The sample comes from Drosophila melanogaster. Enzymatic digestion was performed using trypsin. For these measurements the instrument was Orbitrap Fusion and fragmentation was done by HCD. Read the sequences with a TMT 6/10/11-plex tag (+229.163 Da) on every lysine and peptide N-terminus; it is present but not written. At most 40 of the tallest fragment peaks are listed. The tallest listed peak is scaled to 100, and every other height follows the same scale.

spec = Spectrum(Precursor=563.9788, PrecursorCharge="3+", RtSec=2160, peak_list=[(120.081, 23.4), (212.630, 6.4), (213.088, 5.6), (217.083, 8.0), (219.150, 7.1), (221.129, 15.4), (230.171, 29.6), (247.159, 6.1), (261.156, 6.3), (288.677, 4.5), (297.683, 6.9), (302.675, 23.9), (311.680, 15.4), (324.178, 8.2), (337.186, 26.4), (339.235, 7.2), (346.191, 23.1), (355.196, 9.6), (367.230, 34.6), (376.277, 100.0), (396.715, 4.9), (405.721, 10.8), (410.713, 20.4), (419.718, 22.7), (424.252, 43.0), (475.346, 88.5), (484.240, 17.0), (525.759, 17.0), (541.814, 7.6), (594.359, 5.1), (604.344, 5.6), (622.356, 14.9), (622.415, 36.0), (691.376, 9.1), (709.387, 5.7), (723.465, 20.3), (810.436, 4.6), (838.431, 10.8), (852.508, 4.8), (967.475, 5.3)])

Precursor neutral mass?
Result 1688.915 Da; calc: (m/z − 1.00728) × 3.

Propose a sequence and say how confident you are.
HGPTSEETFVK
Est. probability: 0.99

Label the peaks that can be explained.
376.277	y1
475.346	y2
424.252	b2
622.415	y3
367.230	b1
230.171	tag ion
302.675	b4-H2O 2+
120.081	immonium F
346.191	b5-H2O 2+
419.718	b6 2+
410.713	b6-H2O 2+
723.465	y4
484.240	b7 2+
525.759	b8-H2O 2+
311.680	b4 2+
622.356	b4
838.431	b6
355.196	b5 2+
691.376	b5-H2O
217.083	int SE
339.235	a1
212.630	b2 2+
261.156	b3 2+
709.387	b5
604.344	b4-H2O
967.475	b7
594.359	a4
852.508	y5
810.436	a6

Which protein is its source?
Ubiquitin carboxyl-terminal hydrolase (Uch, P35122), residues 188 to 198.

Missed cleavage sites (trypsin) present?
None present.

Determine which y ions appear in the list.
y1, y2, y3, y4 and y5.